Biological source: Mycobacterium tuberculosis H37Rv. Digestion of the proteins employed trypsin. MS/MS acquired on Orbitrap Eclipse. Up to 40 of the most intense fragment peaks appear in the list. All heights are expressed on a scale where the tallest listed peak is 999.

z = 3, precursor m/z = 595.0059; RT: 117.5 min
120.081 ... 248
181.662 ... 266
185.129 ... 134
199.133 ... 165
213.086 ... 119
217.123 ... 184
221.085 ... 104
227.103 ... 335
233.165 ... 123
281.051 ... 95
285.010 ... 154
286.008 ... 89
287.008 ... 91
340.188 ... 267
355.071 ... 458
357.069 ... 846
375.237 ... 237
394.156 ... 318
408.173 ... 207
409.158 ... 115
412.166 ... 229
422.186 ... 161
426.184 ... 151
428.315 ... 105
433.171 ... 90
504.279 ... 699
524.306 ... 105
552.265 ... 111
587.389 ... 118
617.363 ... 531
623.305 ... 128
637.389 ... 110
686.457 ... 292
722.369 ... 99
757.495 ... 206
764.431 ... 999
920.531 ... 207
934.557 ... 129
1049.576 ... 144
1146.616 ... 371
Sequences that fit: {"LAIPELPDAVFIESLR": "99%"}
Mods: none; Error: +1.8 ppm; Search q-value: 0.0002; From protein: Branched-chain-amino-acid aminotransferase (ilvE, P9WQ75); Order taken from the database: L1-A2, I3-E5, D8-V10, S14-R16
Peak assignments: 120.081 imm F | 185.129 b2 | 340.188 int. IPE | 375.237 y3 | 504.279 y4 | 524.306 b5 | 552.265 int. PELPD | 617.363 y5 | 623.305 int. PELPDA | 637.389 b6 | 764.431 y6 | 1049.576 y9 | 1146.616 y10